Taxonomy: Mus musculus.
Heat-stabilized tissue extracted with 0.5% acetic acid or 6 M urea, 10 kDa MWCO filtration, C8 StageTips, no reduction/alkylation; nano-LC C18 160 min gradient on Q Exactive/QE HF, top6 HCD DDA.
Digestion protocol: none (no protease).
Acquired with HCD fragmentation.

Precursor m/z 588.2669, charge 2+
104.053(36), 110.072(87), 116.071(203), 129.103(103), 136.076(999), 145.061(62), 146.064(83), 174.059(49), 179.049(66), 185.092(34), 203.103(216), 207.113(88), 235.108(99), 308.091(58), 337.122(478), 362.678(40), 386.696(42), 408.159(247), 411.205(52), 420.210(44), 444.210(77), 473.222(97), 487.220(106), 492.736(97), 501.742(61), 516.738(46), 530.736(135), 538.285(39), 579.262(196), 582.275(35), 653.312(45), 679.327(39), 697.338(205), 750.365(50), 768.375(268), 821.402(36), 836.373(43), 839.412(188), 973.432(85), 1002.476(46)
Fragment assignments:
mz,ion
116.071,y1
203.103,y2
697.338,y7
768.375,y8
839.412,y9
420.210,y9++
1002.476,y10
501.742,y10++
174.059,b1
337.122,b2
408.159,b3
836.373,b8
973.432,b9
487.220,b9++
530.736,b10++
185.092,y2-H2O
679.327,y7-H2O
750.365,y8-H2O
821.402,y9-H2O
411.205,y9-H2O++
492.736,y10-H2O++
146.064,a1
579.262,parent-H2O++
145.061,internal GS
207.113,internal YA-CO
235.108,internal YA
104.053,imm. M
110.072,imm. H
136.076,imm. Y
Peptide: (ac)-MYAAGSRGHSP, almost certain, 99%
Modified residues: acetylation on the N-terminus
Intensity explained: 87%
Bonds covered: 7 of 10
Protein: Cell surface hyaluronidase (Cemip2, Q5FWI3)
Location: 1-11
Observed mass: 1174.519 Da
Residues the ladder does not order: G5-G8